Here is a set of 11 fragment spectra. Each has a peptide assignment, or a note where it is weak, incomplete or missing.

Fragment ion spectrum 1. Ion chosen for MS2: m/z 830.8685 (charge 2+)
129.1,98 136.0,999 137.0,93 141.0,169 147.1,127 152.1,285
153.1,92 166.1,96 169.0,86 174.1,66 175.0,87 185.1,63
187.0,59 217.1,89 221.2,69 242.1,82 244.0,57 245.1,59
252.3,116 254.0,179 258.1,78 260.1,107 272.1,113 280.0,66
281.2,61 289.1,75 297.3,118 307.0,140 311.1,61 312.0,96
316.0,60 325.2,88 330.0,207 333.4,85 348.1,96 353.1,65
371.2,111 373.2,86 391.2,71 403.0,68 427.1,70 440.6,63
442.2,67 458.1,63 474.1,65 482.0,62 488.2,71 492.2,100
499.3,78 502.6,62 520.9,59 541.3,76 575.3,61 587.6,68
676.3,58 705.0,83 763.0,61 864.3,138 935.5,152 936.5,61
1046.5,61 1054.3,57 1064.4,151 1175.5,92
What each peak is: 129.1 (y1-H2O); 147.1 (y1); 175.0 (a2); 185.1 (b2-H2O); 242.1 (y2-H2O); 260.1 (y2); 272.1 (b3-H3PO4); 371.2 (b4-H3PO4); 373.2 (y3); 488.2 (y4); 499.3 (b5-H3PO4); 575.3 (y5); 676.3 (y6); 864.3 (y8); 935.5 (y9); 936.5 (y9 isotope); 1046.5 (y10-H2O); 1064.4 (y10); 1175.5 (y11-NH3)
Suggested sequence: DSS[Phospho]VQEATSTSDILK (60%); DS[Phospho]SVQEATSTSDILK (40%)

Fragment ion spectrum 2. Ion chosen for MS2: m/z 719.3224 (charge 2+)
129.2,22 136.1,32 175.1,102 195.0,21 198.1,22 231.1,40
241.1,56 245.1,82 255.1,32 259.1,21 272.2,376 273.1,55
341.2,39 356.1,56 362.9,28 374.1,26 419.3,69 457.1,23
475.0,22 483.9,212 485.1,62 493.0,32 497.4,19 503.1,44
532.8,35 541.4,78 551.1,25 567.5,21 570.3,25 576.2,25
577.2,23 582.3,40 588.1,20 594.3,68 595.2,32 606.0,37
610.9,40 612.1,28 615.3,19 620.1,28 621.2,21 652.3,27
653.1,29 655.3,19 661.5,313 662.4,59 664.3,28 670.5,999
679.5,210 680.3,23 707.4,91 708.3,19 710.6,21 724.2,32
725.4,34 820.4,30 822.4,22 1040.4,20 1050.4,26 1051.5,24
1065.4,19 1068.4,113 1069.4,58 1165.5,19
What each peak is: 175.1 (y1); 255.1 (y2-NH3); 272.2 (y2); 341.2 (y3-H3PO4); 541.4 (y5-H3PO4); 615.3 (b5); 670.5 (prec-H3PO4²⁺); 725.4 (y7-H3PO4); 1068.4 (b10-H3PO4); 1069.4 (b10-H3PO4 isotope); 1165.5 (b11-H3PO4)
Suggested sequence: AEERESPTVS[Phospho]PR (95%)

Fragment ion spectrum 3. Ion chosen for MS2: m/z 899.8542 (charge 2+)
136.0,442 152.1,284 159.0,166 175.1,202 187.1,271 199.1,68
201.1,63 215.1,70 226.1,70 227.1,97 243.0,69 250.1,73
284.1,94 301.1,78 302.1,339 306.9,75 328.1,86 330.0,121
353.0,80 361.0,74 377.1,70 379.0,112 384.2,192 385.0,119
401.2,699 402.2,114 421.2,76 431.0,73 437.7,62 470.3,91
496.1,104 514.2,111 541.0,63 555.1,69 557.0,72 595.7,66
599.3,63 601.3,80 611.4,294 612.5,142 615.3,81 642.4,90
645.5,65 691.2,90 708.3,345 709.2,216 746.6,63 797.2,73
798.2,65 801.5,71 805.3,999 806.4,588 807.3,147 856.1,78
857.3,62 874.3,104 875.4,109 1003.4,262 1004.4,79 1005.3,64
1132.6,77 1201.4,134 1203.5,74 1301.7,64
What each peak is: 159.0 (a2); 175.1 (y1); 187.1 (b2); 284.1 (b3-H2O); 302.1 (b3); 384.2 (y3-NH3 or b4-NH3); 401.2 (y3 or b4); 437.7 (y8-H3PO4²⁺); 470.3 (b5-H3PO4); 514.2 (y4); 599.3 (b6-H3PO4); 611.4 (y5); 612.5 (y5 isotope); 708.3 (y6); 805.3 (y7); 806.4 (y7 isotope); 1003.4 (y9-H3PO4); 1004.4 (y9-H3PO4 isotope); 1132.6 (y10-H3PO4)
Suggested sequence: DADVS[Phospho]EES[Phospho]PPPLPER as its M+1 isotope (99%)

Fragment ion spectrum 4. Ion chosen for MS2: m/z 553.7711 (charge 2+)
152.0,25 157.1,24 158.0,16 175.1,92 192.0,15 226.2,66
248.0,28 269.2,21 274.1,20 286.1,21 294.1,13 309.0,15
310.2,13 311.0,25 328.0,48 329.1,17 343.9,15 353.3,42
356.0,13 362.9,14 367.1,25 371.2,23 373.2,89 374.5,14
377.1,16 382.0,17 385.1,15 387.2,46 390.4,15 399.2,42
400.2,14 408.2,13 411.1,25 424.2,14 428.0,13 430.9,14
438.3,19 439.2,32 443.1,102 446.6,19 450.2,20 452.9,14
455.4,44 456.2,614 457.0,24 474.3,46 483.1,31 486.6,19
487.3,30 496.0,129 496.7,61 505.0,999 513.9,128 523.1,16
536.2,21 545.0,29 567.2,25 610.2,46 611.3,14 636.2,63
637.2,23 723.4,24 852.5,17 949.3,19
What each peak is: 157.1 (y1-H2O); 175.1 (y1); 269.2 (b2-NH3); 286.1 (b2); 367.1 (b7-H3PO4²⁺); 371.2 (a3); 373.2 (y3); 399.2 (b3); 400.2 (b3 isotope); 496.0 (b4); 505.0 (prec-H3PO4²⁺); 545.0 (prec-H2O²⁺); 567.2 (b5); 610.2 (y6-H3PO4); 636.2 (b6-H3PO4); 637.2 (b6-H3PO4 isotope); 723.4 (y7-H3PO4); 852.5 (y8-H3PO4)
Suggested sequence: REIPAS[Phospho]PTR (98%)

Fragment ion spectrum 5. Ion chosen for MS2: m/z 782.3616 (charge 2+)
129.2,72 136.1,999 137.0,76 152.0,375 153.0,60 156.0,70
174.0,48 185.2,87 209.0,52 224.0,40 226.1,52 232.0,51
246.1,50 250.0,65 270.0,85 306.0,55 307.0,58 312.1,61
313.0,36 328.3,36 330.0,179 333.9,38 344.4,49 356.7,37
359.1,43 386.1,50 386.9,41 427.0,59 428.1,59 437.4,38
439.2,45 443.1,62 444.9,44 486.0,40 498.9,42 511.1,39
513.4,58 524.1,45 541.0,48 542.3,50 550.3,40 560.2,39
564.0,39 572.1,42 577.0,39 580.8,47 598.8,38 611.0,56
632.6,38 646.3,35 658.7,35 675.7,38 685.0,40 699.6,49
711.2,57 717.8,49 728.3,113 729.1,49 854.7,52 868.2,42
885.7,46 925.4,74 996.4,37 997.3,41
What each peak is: nothing assigned
Suggested sequence: none found

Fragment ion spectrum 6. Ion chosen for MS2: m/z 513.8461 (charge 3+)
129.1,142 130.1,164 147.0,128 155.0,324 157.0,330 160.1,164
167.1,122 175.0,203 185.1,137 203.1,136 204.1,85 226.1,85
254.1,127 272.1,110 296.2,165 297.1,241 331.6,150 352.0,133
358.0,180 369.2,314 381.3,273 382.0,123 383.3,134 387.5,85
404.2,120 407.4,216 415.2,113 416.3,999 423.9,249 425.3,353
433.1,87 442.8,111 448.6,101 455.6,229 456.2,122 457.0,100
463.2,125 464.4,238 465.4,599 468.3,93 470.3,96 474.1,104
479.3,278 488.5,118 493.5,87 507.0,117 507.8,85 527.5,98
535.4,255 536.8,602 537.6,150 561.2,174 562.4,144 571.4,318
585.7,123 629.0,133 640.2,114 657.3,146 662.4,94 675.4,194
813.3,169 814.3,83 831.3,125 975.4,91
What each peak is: 129.1 (y1-H2O); 147.0 (y1); 175.0 (a2); 185.1 (b2-H2O or b4-H3PO4²⁺); 203.1 (b2); 272.1 (b3-H3PO4); 352.0 (b3-H2O); 369.2 (b4-H3PO4); 423.9 (y7-H3PO4²⁺); 536.8 (y9-H3PO4²⁺ or y8²⁺); 561.2 (y4); 585.7 (y9²⁺); 662.4 (y5); 975.4 (y8-H3PO4)
Suggested sequence: SDS[Phospho]PES[Phospho]DTEREK (90%); S[Phospho]DSPES[Phospho]DTEREK (5%)

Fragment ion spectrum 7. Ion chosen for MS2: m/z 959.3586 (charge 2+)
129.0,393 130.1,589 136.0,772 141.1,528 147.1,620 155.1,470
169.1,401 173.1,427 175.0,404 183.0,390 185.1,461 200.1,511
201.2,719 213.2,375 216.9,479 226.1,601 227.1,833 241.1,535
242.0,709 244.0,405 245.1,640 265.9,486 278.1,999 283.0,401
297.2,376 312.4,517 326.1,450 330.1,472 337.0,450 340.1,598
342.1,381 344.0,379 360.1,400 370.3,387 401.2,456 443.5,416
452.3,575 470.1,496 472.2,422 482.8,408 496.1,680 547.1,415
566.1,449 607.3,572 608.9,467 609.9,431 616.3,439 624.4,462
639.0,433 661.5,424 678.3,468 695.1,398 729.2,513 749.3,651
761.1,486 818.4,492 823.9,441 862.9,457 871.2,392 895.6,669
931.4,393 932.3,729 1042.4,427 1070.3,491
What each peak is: 147.1 (y1); 173.1 (b2); 278.1 (y2); 496.1 (y4); 678.3 (y6-H3PO4); 749.3 (y7-H3PO4)
Suggested sequence: ATDEDMQS[Phospho]LAS[Phospho]LMSMK (75%); ATDEDMQS[Phospho]LASLMS[Phospho]MK (15%)

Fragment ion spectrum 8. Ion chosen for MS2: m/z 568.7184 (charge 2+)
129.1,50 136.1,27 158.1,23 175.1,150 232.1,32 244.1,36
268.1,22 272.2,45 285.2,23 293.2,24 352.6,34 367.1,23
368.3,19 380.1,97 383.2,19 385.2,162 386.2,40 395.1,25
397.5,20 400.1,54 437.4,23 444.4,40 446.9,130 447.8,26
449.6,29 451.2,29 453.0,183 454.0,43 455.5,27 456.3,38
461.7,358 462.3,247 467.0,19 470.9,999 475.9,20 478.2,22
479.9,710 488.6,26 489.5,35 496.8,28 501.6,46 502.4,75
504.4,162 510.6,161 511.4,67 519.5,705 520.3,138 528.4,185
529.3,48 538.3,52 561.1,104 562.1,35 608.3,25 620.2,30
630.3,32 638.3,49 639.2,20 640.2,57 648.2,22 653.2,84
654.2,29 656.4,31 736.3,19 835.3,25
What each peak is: nothing assigned
Suggested sequence: none found

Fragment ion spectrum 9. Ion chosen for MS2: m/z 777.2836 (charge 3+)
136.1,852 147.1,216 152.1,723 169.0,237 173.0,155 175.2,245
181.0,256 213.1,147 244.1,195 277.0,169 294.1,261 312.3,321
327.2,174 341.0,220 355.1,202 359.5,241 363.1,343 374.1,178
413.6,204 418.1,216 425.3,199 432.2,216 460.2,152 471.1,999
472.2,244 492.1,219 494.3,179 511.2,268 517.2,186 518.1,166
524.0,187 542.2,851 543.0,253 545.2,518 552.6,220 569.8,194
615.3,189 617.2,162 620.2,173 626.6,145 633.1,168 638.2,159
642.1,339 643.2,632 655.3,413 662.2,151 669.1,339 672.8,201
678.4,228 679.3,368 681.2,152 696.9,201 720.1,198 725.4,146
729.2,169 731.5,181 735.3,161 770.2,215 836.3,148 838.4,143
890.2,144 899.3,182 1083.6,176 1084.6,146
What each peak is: 152.1 (y2²⁺); 294.1 (b2); 363.1 (b3-H3PO4); 374.1 (y3); 471.1 (y4); 472.2 (y4 isotope); 542.2 (y5); 543.0 (y5 isotope); 643.2 (b5-H3PO4); 655.3 (y6); 770.2 (y7); 899.3 (y8)
Suggested sequence: RHS[Phospho]S[Phospho]LPT[Phospho]ES[Phospho]DEDIAPAQR as its M+1 isotope (99%)

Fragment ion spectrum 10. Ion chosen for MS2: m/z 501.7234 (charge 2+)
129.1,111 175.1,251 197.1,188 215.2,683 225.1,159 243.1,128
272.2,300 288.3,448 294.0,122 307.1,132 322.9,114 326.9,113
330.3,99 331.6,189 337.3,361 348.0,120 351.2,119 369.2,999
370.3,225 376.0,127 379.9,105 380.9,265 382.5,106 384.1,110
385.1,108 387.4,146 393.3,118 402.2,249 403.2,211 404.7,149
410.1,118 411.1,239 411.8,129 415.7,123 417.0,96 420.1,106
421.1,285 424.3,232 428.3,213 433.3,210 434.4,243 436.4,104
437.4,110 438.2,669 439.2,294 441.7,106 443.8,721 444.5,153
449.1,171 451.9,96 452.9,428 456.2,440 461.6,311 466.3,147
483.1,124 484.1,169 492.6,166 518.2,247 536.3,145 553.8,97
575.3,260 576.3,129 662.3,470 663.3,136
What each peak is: 175.1 (y1); 215.2 (a2); 225.1 (b2-H2O); 243.1 (b2); 272.2 (y2); 288.3 (y5-H3PO4²⁺); 330.3 (b3); 337.3 (y5²⁺); 351.2 (y3-H2O); 369.2 (y3); 370.3 (y3 isotope); 438.2 (y4-H3PO4); 452.9 (prec-H3PO4²⁺); 536.3 (y4 or b5-H3PO4); 575.3 (y5-H3PO4); 576.3 (y5-H3PO4 isotope); 662.3 (y6-H3PO4); 663.3 (y6-H3PO4 isotope)
Suggested sequence: ELSHS[Phospho]PPR (98%)

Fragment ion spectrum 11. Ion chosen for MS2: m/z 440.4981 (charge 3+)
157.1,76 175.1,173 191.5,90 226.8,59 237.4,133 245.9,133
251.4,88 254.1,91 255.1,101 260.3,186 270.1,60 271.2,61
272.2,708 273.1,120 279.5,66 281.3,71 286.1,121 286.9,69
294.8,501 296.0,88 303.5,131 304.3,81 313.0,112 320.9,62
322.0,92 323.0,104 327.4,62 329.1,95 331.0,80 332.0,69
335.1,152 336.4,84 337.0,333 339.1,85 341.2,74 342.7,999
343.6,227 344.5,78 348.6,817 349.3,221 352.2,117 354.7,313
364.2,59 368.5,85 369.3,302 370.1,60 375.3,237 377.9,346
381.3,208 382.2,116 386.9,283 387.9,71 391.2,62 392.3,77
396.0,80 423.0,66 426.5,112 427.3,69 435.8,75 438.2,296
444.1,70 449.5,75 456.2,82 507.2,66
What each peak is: 175.1 (y1); 272.2 (y2); 294.8 (b6³⁺); 341.2 (y3-H3PO4); 352.2 (y5²⁺); 392.3 (b6-H3PO4²⁺)
Suggested sequence: RRS[Phospho]HS[Phospho]PS[Phospho]PR (99%)

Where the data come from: The sample analysed here came from Mus musculus. Acquired on Orbitrap Fusion Lumos. Fragment masses are of low resolution, good to about 0.5 m/z.